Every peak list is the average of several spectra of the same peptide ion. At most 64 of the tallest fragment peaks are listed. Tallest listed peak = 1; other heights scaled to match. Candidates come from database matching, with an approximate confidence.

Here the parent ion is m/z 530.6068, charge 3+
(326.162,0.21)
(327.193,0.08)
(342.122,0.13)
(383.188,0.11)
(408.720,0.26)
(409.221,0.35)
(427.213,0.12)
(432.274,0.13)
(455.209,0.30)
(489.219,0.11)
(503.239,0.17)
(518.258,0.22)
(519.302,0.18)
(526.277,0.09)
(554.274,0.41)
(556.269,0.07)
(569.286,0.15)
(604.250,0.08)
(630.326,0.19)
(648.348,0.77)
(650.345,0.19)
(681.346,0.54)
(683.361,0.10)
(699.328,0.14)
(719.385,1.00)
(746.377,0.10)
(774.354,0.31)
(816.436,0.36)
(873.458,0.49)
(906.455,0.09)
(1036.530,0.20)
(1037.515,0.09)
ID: LDPEVYGPAESAITK - 0.99
Explained intensity: 77%
Order not fixed by the main ion series: L1-D2, A12-K15
Assignments: 326.16 = b3, 342.12 = internal-DPE, 408.72 = y8++, 427.21 = a4, 432.27 = y4, 455.21 = b4, 519.30 = y5, 526.28 = a5, 554.27 = b5, 569.29 = internal-PAESAI, 630.33 = y6-H2O, 648.35 = y6, 681.35 = y13++, 699.33 = b6-H2O, 719.39 = y7, 774.35 = b7, 816.44 = y8, 873.46 = y9, 1036.53 = y10

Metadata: This one is from Zea mays. MS/MS fragmentation: CID.